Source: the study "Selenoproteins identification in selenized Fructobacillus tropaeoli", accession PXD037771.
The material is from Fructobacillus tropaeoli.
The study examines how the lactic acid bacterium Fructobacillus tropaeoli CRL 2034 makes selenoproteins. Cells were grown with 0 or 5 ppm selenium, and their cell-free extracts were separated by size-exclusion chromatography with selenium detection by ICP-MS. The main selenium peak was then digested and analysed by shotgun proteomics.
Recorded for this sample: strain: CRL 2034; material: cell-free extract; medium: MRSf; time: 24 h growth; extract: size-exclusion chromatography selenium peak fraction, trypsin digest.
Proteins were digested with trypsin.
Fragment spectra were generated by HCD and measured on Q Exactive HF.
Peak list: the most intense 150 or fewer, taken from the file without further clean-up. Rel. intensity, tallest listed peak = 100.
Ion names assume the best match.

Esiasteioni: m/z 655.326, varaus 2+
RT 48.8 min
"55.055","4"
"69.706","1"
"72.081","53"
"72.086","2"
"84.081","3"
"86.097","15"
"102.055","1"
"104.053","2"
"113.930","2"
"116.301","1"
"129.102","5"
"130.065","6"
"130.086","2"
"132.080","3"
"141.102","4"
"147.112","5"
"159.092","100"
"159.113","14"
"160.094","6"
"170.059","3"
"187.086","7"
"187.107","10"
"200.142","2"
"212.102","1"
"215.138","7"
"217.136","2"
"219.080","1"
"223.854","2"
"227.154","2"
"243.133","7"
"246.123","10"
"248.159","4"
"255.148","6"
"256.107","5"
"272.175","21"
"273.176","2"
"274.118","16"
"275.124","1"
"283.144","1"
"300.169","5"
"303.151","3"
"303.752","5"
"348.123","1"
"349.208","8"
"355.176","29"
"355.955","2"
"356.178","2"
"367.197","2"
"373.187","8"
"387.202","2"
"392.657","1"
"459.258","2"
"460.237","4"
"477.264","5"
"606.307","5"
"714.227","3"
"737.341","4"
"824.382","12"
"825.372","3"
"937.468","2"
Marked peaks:
y1: 147.112
y2: 248.159
y3: 349.208
y4: 477.264
y5: 606.307
y6: 737.341
y7: 824.382
y8: 937.468
b2: 187.107
b3: 373.187
y1-H2O: 129.102
y1-NH3: 130.086
y4-H2O: 459.258
y4-NH3: 460.237
b3-H2O: 355.176
a2: 159.113
int. SM: 219.080
int. SW-CO: 246.123
int. SW-H2O: 256.107
int. WL-CO: 272.175
int. SW: 274.118
int. WL: 300.169
int. SME: 348.123
int. SWL: 387.202
imm(V): 72.081
imm(K-NH3): 84.081
imm(L/I): 86.097
imm(E): 102.055
imm(M): 104.053
imm(W): 159.092
imm(W) isotope: 160.094
int. WL-CO isotope: 273.176
int. SW isotope: 275.124
b3-H2O isotope: 356.178
Top hit: VSWLSMEQTTK (high, 99%)
Modified residues: none
Formula: C57H92N14O19S
Theoretical neutral mass: 1308.6384 Da
Explained intensity: 82%
Backbone bonds with an ion: 9 of 10
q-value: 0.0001
From protein: Preprotein translocase subunit SecE (SecE) (FTRO_0070730, A0A3F3HGB2)
Taxon: Fructobacillus tropaeoli
Residues the ladder does not order: V1-S2